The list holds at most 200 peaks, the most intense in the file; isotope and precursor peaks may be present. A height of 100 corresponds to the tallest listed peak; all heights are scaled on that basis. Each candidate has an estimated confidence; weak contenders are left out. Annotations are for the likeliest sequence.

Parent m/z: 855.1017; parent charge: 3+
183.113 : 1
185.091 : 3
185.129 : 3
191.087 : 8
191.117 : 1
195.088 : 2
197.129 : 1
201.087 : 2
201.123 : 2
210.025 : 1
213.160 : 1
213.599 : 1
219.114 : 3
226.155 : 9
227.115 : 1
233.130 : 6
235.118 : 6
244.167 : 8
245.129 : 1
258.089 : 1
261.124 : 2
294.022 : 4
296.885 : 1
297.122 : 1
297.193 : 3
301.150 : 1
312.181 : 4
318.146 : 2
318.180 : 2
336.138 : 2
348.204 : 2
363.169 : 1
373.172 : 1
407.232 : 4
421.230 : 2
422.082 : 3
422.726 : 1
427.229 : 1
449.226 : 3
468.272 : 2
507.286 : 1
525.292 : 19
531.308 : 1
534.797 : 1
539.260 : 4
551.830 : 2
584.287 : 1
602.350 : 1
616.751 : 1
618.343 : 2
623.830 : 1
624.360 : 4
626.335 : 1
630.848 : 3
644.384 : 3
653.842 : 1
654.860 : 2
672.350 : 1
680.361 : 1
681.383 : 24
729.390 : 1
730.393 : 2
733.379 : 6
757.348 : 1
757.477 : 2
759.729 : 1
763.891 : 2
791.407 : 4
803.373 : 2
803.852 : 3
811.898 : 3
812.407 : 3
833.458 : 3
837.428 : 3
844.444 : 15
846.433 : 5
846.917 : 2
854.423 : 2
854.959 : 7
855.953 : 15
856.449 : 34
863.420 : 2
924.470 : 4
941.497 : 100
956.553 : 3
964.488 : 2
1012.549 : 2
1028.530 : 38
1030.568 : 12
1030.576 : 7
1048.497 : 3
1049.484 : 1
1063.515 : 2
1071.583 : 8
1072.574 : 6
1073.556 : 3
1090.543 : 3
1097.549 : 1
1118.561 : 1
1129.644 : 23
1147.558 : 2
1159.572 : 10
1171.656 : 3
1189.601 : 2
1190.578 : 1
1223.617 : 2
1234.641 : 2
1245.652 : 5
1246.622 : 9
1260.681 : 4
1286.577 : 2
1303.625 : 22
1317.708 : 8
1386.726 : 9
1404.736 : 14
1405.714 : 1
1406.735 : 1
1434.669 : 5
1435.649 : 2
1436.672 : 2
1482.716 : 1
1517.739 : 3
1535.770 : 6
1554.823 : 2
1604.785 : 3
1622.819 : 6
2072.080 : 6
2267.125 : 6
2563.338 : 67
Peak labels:
312.181	y2
468.272	y4
525.292	y5
624.360	y6
681.383	y7
844.444	y8
422.726	y8^2+
941.497	y9
1028.530	y10
1159.572	y11
1246.622	y12
1303.625	y13
1434.669	y14
2267.125	y22
297.193	b3
531.308	b5
644.384	b6
757.477	b7
1030.568	b10
1129.644	b11
1260.681	b12
630.848	b12^2+
1317.708	b13
1404.736	b14
1535.770	b15
1622.819	b16
811.898	b16^2+
924.470	y9-17
1189.601	y23-17^2+
1012.549	b10-18
1386.726	b14-18
1604.785	b16-18
185.091	internal-SP
226.155	internal-PK
233.130	internal-PY-28
235.118	internal-PH
261.124	internal-PY
318.146	internal-PYG
348.204	internal-PHL
373.172	internal-GSEV
812.407	b16^2+ isotope
ID: APKPHLLGSEVMGSMSPYGVGGVHR, very high
Modifications: none; Formula: C112H179N33O32S2; Backbone bonds with an ion: 17 of 24; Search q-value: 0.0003; Source protein: N-acetyl-gamma-glutamyl-phosphate reductase (argC, A0ABY3ZA29); Organism: Streptomyces rimosus; Neutral mass: 2562.283 Da; Residues whose order the peaks leave open: A1-K3, P4-H5, G8-E10, G22-V23, H24-R25

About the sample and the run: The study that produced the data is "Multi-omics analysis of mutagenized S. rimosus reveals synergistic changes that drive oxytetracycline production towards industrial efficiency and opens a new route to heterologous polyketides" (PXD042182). The origin of the sample is Streptomyces rimosus subsp. rimosus. Conditions of this sample: material: cells. The enzyme used for digestion was trypsin. Data acquired on Q Exactive HF. The peak lists were processed by MaxQuant, which moves fragments of known charge to their 1+ m/z.